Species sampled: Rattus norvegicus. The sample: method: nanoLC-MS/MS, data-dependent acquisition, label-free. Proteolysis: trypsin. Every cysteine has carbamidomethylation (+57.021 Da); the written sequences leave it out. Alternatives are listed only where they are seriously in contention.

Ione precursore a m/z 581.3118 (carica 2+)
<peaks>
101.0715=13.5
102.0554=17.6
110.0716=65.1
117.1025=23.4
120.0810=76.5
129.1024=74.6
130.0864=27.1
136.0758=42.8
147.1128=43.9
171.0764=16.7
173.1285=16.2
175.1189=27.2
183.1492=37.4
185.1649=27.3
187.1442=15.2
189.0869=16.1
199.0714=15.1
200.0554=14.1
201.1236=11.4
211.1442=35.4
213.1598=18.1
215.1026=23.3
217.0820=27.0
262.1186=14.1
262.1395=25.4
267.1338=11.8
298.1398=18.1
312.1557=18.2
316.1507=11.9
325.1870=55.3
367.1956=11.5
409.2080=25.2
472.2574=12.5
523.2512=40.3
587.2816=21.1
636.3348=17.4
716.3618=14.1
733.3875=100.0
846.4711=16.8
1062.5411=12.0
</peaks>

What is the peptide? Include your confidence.
- VN[Deamidated]TLPLNFDK: 99%

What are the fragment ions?
147.1128 [y1 +K] | 262.1395 [y2 +D] | 409.2080 [y3 +F] | 523.2512 [y4 +N] | 636.3348 [y5 +L] | 733.3875 [y6 +P] | 367.1956 [y6²⁺] | 846.4711 [y7 +L] | 1062.5411 [y9 +N[Deamidated]T] | 215.1026 [b2 +VN[Deamidated]] | 316.1507 [b3 +T] | 129.1024 [y1-H2O] | 130.0864 [y1-NH3] | 716.3618 [y6-NH3] | 298.1398 [b3-H2O] | 183.1492 [int. LP-CO] | 189.0869 [int. N[Deamidated]T-CO] | 199.0714 [int. N[Deamidated]T-H2O] | 211.1442 [int. LP] | 217.0820 [int. N[Deamidated]T] | 262.1186 [int. NF] | 325.1870 [int. PLN] | 472.2574 [int. PLNF] | 587.2816 [int. PLNFD] | 120.0810 [imm. F]

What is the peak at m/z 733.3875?
Ion: y6. m/z: 733.3875. Corresponds to the last 6 residues (PLNFDK), charge 1+.